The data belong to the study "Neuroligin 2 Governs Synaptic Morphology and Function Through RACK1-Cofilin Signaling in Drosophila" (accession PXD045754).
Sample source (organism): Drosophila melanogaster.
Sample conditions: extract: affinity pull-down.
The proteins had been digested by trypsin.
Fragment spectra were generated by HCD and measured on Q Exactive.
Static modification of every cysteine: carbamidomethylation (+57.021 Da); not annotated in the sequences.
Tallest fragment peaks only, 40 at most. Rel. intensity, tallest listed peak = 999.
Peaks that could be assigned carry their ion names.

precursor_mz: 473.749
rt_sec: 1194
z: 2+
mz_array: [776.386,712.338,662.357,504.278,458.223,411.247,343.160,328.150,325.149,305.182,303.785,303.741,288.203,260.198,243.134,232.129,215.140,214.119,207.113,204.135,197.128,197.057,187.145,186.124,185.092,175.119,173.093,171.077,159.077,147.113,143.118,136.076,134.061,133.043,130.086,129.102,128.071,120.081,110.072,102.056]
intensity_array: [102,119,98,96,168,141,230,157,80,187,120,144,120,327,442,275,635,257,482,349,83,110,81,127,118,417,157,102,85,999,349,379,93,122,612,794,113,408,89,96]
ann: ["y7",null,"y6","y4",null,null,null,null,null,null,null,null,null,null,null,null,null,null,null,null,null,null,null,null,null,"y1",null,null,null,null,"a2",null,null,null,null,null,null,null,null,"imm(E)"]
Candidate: GLNSATVER
Conf.: 90%
Mods: none
Calculated mass: 945.4880 Da
Intensity explained: 12%
Cleavages seen: 4 of 8
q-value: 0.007
Protein match: Golgi to ER traffic protein 4 homolog (CG9853, Q9VN19)
Residues: 117-125
Precursor neutral mass: 945.483 Da